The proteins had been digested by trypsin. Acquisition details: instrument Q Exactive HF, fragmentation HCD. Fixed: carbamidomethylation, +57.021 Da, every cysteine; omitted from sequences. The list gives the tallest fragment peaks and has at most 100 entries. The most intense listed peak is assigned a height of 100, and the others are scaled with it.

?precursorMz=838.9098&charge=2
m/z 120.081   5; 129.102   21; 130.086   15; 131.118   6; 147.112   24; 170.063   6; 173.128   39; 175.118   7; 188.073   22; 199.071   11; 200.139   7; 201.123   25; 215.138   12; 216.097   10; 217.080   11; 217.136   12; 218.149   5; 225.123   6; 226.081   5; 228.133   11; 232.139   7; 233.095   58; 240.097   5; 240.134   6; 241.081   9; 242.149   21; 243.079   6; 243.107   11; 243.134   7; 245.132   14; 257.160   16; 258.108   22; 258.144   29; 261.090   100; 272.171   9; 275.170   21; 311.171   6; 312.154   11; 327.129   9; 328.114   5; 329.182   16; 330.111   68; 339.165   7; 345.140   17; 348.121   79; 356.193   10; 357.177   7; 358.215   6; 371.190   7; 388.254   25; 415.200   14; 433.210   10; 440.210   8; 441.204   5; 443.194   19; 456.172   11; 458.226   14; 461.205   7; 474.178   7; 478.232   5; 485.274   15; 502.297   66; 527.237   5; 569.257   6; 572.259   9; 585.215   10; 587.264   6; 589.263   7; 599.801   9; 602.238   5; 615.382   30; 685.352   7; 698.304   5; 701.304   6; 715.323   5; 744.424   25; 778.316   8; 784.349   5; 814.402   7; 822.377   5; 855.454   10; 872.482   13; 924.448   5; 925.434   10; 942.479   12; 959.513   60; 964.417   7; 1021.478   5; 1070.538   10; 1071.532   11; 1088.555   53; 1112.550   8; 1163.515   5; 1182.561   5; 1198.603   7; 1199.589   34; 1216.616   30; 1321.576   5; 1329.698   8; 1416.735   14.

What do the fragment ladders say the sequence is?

The precursor at m/z 838.9098 with charge 2+ has a neutral mass of 1675.805 Da.

y series, read from the C-terminus, beginning at water plus a proton (19.018):
y1 147.112: +128.094 = K
y2 275.170: +128.058 = Q
y3 388.254: +113.084 = L/I
y4 502.297: +114.043 = N
y5 615.382: +113.085 = L/I
y6 744.424: +129.042 = E
y7 872.482: +128.058 = Q
y8 959.513: +87.031 = S
y9 1088.555: +129.042 = E
y10 1216.616: +128.061 = Q
y11 1329.698: +113.082 = L/I
y12 1416.735: +87.037 = S
Mass difference, last y ion to MH+: 260.08 = a gap that fits E + M (order open)

Take a proton (1.007) as the start and read the b series from the N-terminus:
b2 261.090: +260.083 = a gap that fits E + M (order open)
b3 348.121: +87.031 = S
b4 461.205: +113.084 = L/I
b5 589.263: +128.058 = Q

These singly charged ions give only part of the sequence: [gap 260.083]SLQESQELNLQK. Leu and Ile weigh the same, so both are written L.

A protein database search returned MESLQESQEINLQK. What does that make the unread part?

260.083: ME, 260.083 by calculation
Whole peptide: calculated 1675.809 Da, measured 1675.805.

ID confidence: high, 99%
What each peak is: 147.11 (y1) | 275.17 (y2) | 388.25 (y3) | 502.30 (y4) | 615.38 (y5) | 744.42 (y6) | 872.48 (y7) | 959.51 (y8) | 1088.56 (y9) | 1216.62 (y10) | 1329.70 (y11) | 1416.74 (y12) | 261.09 (b2) | 348.12 (b3) | 461.21 (b4) | 589.26 (b5) | 129.10 (y1-H2O) | 130.09 (y1-NH3) | 257.16 (y2-H2O) | 258.14 (y2-NH3) | 485.27 (y4-NH3) | 855.45 (y7-NH3) | 942.48 (y8-NH3) | 1070.54 (y9-H2O) | 1071.53 (y9-NH3) | 1198.60 (y10-H2O) | 1199.59 (y10-NH3) | 599.80 (y10-H2O++) | 243.08 (b2-H2O) | 330.11 (b3-H2O) | 443.19 (b4-H2O) | 233.10 (a2) | 433.21 (a4) | 173.13 (int(SL-CO)) | 199.07 (int(ES-H2O)) | 200.14 (int(IN-CO)) | 201.12 (int(SL)) | 215.14 (int(EI-CO)) | 216.10 (int(SQ)) | 217.08 (int(ES)) | 225.12 (int(EI-H2O)) | 228.13 (int(IN)) | 240.10 (int(QE-H2O)) | 242.15 (int(LQ)) | 243.13 (int(EI)) | 258.11 (int(QE)) | 311.17 (int(SLQ-H2O)) | 327.13 (int(QES-H2O)) | 329.18 (int(SLQ)) | 339.17 (int(EIN-H2O)) | 345.14 (int(QES)) | 356.19 (int(NLQ)) | 357.18 (int(EIN)) | 371.19 (int(LQE)) | 458.23 (int(ESLQ)) | 474.18 (int(ESQE))